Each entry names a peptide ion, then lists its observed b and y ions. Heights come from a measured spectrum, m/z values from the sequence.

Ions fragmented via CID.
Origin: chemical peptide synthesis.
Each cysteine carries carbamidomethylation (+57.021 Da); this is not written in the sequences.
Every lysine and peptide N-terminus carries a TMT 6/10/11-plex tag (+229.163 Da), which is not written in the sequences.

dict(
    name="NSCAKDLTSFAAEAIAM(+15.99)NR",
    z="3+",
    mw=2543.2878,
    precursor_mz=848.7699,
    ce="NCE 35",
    mass=[567.802,624.345,674.868,691.356,718.384,791.919,820.398,827.437,862.956,891.435,927.477,962.472,1019.571,1055.056,1185.595,1196.573,1410.705],
    rel=[10,2,3,2,3,3,1,100,2,1,6,5,3,1,1,1,1],
    label=["b6++","b7++","b8++","y6","b9++","b10++","y7","b11++","b12++","y8","b13++","y9","b5","b16++","b18++","y11","y13"]
)

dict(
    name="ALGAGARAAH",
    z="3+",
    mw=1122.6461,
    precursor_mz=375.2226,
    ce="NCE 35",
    mass=[156.077,227.114,263.148,291.659,298.151,301.207,327.178,355.688,412.230,413.758,414.291,449.277,454.252,471.313,484.796,525.289,542.350,582.311,599.371,653.348,710.369],
    rel=[23,1,1,12,2,3,8,100,13,8,6,15,3,32,96,2,6,7,4,1,1],
    label=["y1","y2","y5++","y6++","y3","b1","y7++","y8++","y9++","b7++","b2","b8++","y4","b3","b9++","y5","b4","y6","b5","y7","y8"]
)

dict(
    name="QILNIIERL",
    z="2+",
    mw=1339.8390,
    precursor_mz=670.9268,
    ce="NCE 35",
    mass=[288.203,358.229,417.246,471.313,530.330,584.397,605.379,643.414,698.440,757.457,811.524,870.541,924.608,983.625,1053.651],
    rel=[33,75,8,50,17,33,100,17,75,42,92,75,58,83,67],
    label=["y2","b1","y3","b2","y4","b3","b8++","y5","b4","y6","b5","y7","b6","y8","b7"]
)

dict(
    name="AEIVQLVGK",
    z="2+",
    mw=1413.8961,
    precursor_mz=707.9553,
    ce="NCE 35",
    mass=[301.207,376.276,430.250,433.297,532.366,543.334,557.855,642.402,645.450,770.461,773.508,872.577,883.545,982.613,985.661,1039.635,1114.703],
    rel=[21,20,92,100,71,73,2,75,55,76,54,68,71,61,38,12,21],
    label=["b1","y1","b2","y2","y3","b3","y8++","b4","y4","b5","y5","y6","b6","b7","y7","b8","y8"]
)

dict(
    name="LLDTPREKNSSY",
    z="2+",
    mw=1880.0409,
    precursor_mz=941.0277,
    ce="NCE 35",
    mass=[343.254,456.338,527.808,556.799,571.365,605.325,655.849,672.413,706.437,713.362,763.459,769.466,806.975,827.446,850.491,925.567,956.489,1054.609,1112.590,1209.642,1310.690,1425.717,1538.801],
    rel=[12,12,1,2,100,6,89,10,5,6,10,5,6,20,19,7,7,10,5,19,81,10,11],
    label=["b1","b2","b7++","y7++","b3","y8++","y9++","b4","b8++","y10++","b9++","b5","b10++","y5","b11++","b6","y6","b7","y7","y8","y9","y10","y11"]
)

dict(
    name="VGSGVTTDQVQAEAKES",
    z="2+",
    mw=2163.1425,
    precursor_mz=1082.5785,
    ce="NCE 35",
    mass=[329.239,386.260,473.292,530.314,592.350,629.382,663.387,730.430,792.430,831.477,846.436,863.467,918.463,946.504,991.526,1090.594,1173.631,1218.653,1301.690,1333.680,1372.727,1434.727,1501.770,1535.775,1572.807,1634.844,1691.865,1835.918],
    rel=[6,8,9,17,14,26,35,15,15,9,3,25,3,100,18,5,15,42,12,8,6,6,11,8,5,2,3,3],
    label=["b1","b2","b3","b4","y3","b5","y4","b6","y5","b7","y14++","y6","y16++","b8","y7","y8","b10","y9","b11","y10","b12","y11","b13","y12","b14","y13","y14","y16"]
)